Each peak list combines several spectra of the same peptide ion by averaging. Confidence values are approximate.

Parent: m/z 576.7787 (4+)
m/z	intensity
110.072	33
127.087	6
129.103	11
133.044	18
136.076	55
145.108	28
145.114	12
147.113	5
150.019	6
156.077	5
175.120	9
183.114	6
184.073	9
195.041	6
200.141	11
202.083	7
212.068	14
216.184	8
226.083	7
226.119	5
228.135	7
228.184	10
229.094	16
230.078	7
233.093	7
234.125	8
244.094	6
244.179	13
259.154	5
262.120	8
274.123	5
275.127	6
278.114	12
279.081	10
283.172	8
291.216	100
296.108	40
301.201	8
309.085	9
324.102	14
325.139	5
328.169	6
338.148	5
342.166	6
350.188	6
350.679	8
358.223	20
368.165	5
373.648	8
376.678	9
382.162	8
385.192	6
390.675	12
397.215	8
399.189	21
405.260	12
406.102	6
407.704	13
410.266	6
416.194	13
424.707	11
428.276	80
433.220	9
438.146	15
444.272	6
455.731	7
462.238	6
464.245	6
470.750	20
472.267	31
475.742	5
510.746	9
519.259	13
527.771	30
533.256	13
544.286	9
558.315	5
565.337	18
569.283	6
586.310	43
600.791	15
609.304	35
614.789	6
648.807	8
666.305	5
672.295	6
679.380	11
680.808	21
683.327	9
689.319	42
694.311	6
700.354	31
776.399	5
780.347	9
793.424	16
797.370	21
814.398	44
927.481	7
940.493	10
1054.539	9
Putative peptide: [+144.1021]-VNNNNNIC[+57.0215]YNFNNHHK[+144.1021]
Probability correct: 0.99
Also possible: none found
Calculated mass: 2303.0858 Da
Intensity explained: 69%
Cleavages seen: 15 of 15
From protein: MATH and LRR domain-containing protein PFE0570w (PFE0570w, Q8I3Z1)
Species: Plasmodium falciparum
Residues the ladder does not order: none
Explained peaks: 110.07 (imm. H), 133.04 (imm. C(cam)), 136.08 (imm. Y), 145.11 (intact tag), 200.14 (NI-CO internal), 216.18 (a1+), 228.14 (NI internal), 229.09 (NN internal), 234.13 (NF-CO internal), 244.18 (b1+), 262.12 (NF internal), 274.12 (IC[+57.0215] internal), 275.13 (HH internal), 278.11 (YN internal), 283.17 (y3++), 291.22 (y1+), 296.11 (C[+57.0215]Y-CO internal), 324.10 (C[+57.0215]Y internal), 358.22 (b2+), 397.22 (y5++), 410.27 (y2-H2O+), 428.28 (y2+), 438.15 (C[+57.0215]YN internal), 444.27 (a3+), 462.24 (y6-NH3++), 470.75 (y6++), 472.27 (b3+), 519.26 (y7-NH3++), 527.77 (y7++), 558.32 (a4+), 565.34 (y3+), 569.28 (b4-NH3+), 586.31 (b4+), 600.79 (y8-NH3++), 609.30 (y8++), 679.38 (y4+), 680.81 (y9-NH3++), 683.33 (b5-NH3+), 689.32 (y9++), 700.35 (b5+), 776.40 (y5-NH3+), 793.42 (y5+), 797.37 (b6-NH3+), 814.40 (b6+), 927.48 (b7+), 940.49 (y6+), 1054.54 (y7+)

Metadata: The sample is from Plasmodium falciparum. Tandem mass spectra were obtained by HCD.